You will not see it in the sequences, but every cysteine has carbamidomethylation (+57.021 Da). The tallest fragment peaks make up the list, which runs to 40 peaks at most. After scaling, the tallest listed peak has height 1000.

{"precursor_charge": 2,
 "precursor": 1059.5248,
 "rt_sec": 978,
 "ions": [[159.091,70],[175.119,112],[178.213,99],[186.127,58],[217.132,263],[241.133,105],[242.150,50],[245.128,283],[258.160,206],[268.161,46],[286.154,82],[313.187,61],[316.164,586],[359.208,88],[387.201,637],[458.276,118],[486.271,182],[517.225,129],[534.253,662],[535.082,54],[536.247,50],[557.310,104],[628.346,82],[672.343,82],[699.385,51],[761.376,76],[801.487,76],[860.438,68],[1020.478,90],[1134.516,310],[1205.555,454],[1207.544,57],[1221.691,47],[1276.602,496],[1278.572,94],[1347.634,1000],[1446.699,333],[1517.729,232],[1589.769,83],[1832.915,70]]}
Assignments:
1347.63  y_12
534.25  y_4
387.20  int(PFAA)
316.16  int(PFA)
1276.60  y_11
1205.56  y_10
1446.70  y_13
1134.52  y_9
245.13  int(PF)
217.13  int(PF-CO)
1517.73  y_14
258.16  a_2
486.27  int(PFAAV)
517.23  y_4-NH3
175.12  y_1
557.31  int(PFAAVA)
1020.48  y_8
286.15  b_2
672.34  b_6
761.38  y_6
159.09  immonium W
1832.92  y_17
860.44  y_7
313.19  int(AAVA)
242.15  int(AAV)
ID: WVPFAAVAAANCVNIPMMR (0.99)
Formula: C95H148N26O23S3; Calculated monoisotopic mass: 2117.0373 Da; Bonds covered: 12 of 18

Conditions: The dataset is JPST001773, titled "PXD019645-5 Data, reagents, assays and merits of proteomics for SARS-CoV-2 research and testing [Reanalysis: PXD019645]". Protease: trypsin. The spectra were recorded on Orbitrap Fusion Lumos.